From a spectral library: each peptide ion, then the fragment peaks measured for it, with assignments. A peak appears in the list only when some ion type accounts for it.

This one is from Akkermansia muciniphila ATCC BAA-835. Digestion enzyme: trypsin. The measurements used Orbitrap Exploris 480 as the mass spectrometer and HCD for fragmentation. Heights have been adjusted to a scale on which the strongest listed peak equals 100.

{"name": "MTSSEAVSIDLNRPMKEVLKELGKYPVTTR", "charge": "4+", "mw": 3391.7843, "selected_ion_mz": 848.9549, "x": [104.053,171.076,175.119,189.087,205.100,215.085,233.095,286.103,288.118,302.117,304.113,375.150,389.150,518.190,536.202,573.335,589.229,607.241,646.375,688.294,702.914,736.398,791.453,844.448,844.699,844.949,864.495,867.499,896.501,921.514,929.522,953.204,996.219,996.553,1025.231,1025.563,1034.599,1054.243,1054.575,1087.925,1163.644,1186.680,1291.737,1344.259,1344.756], "relInt": [21,2,3,2,26,6,23,3,2,8,2,5,4,3,2,12,3,3,3,2,2,11,6,2,4,5,4,5,30,16,22,26,12,24,16,36,8,47,100,19,7,2,3,2,5], "assignment": ["imm M","int. TS-H2O","y1","int. TS","a2","b2-H2O","b2","int. SSE-H2O","int. SEA","b3-H2O","int. SSE","int. SSEA","b4-H2O","b5-H2O","b5","y5","b6-H2O","b6","y11^2","b7-H2O","y12^2","y6","y20^3","parent-H2O^4","parent-NH3^4","parent-NH3^4 13C","y7","y22^3","y23^3","y8","y24^3","y25^3","y26^3","y26^3 13C","y27^3","y27^3 13C","y9","y28^3","y28^3 13C","y29^3","y10","y20^2","y11","y23^2","y23^2 13C"]}
Chance of being right: 99%

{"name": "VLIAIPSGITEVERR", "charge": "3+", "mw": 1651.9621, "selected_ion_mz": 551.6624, "x": [175.118,185.165,199.179,213.160,227.176,298.212,326.243,331.220,355.197,369.286,397.279,480.267,523.785,559.326,563.305,563.797,572.309,619.844,620.339,628.850,664.370,711.911,720.911,772.394,777.455,789.421,1029.528,1046.554,1126.593,1143.609], "relInt": [5,37,4,27,2,6,6,6,1,1,7,2,3,2,3,9,100,1,2,24,72,1,93,2,11,2,1,1,4,7], "assignment": ["y1","a2","int. LI-CO","b2","int. LI","int. LIA","b3","y2","int. IPSG","a4","b4","y8^2","y9^2","y4","y10-H2O^2","y10-NH3^2","y10^2","y11-H2O^2","y11-NH3^2","y11^2","y12^2","y13-H2O^2","y13^2","y6-NH3","y14^2","y6","y9-NH3","y9","y10-NH3","y10"]}
Chance of being right: 99%

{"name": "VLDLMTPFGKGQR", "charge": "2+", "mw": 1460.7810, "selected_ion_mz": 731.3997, "x": [104.053,175.119,185.164,201.124,213.159,229.118,233.095,245.132,328.186,342.203,346.180,360.156,360.201,395.222,413.277,430.243,441.272,445.744,461.206,502.261,511.268,528.284,545.315,558.801,567.808,572.308,616.316,625.320,655.352,672.858,673.359,681.865,692.381,722.387,772.406,789.436,873.463,890.484,1003.510,1021.524,1134.607,1141.615,1231.633,1249.634], "relInt": [2,5,20,4,12,7,2,3,50,6,2,4,4,8,10,2,12,9,3,2,4,2,7,3,11,5,3,16,3,3,4,11,5,10,4,100,2,61,3,49,12,5,1,30], "assignment": ["imm M","y1","a2","int. LD-CO","b2","int. LD","int. MT","int. LM","b3","int. LDL","int. LMT","int. DLM","y3","y7^2","a4","int. PFGK","b4","y8^2","int. DLMT","y9-H2O^2","y9^2","y5-NH3","y5","y10-H2O^2","y10^2","b5","y11-H2O^2","y11^2","b6-H2O","y12-H2O^2","b6","y12^2","y6","parent-H2O^2","y7-NH3","y7","y8-NH3","y8","y9-H2O","y9","y10","b11-H2O","y11-H2O","y11"]}
Chance of being right: 99%

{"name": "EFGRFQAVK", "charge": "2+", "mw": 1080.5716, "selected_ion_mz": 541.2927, "x": [101.070,102.055,120.081,129.102,130.086,147.113,246.181,249.123,259.104,317.218,374.181,383.187,409.697,410.192,418.706,459.236,468.240,472.228,476.773,489.256,490.239,532.286,619.299,637.308,737.372,747.358,748.339,765.369,788.435,805.469,808.410,818.397,836.406,907.478,917.464,918.447,935.474], "relInt": [4,7,13,46,40,65,18,20,5,12,13,7,6,5,13,15,5,12,20,3,8,53,9,4,6,18,5,22,10,18,36,23,100,52,10,6,62], "assignment": ["imm Q","a1","imm F","y1-H2O","y1-NH3","y1","y2","a2","b2-H2O","y3","b6-H2O^2","b6^2","b7-H2O^2","b7-NH3^2","b7^2","b8-H2O^2","b8^2","b4-H2O","y8^2","int. GRFQ","b4","parent-H2O^2","b5-H2O","b5","a6","b6-H2O","b6-NH3","b6","y7-NH3","y7","a7","b7-H2O","b7","a8","b8-H2O","b8-NH3","b8"]}
Chance of being right: 99%